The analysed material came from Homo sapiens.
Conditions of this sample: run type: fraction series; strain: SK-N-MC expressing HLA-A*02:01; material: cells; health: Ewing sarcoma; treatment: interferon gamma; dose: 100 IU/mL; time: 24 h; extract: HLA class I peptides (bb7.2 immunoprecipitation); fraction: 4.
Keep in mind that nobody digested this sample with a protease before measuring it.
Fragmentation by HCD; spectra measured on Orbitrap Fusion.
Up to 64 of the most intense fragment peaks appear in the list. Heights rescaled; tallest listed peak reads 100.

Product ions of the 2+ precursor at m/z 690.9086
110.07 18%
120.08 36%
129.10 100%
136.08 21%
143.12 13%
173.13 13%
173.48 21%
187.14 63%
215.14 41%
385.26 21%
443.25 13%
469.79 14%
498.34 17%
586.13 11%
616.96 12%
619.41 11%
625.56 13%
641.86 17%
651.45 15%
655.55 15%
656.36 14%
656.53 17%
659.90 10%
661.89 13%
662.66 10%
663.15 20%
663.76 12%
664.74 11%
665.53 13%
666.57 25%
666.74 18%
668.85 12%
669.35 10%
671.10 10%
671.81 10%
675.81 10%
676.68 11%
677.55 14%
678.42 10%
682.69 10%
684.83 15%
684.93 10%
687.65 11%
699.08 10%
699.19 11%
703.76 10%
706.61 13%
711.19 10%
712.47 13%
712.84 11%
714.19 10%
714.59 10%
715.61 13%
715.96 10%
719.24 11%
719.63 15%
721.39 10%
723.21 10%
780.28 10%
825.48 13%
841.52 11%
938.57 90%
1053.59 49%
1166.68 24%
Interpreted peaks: 187.14 [a2], 215.14 [b2], 385.26 [y3], 443.25 [b4], 469.79 [y8++], 498.34 [y4], 669.35 [b6], 712.47 [y6], 841.52 [y7], 938.57 [y8], 1053.59 [y9], 1166.68 [y10]
Matches:
1) TLIDPETLLPRL - 99%
Modifications: none; Elemental formula: C63H109N15O19; Theoretical neutral mass: 1379.8024 Da; Precursor error: +0.2 ppm; Bonds covered: 7 of 11; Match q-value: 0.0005; Protein: Cullin-associated NEDD8-dissociated protein 1 (CAND1, Q86VP6); Observed mass: 1379.803 Da; Order taken from the database: T1-L2, T7-L8, P10-L12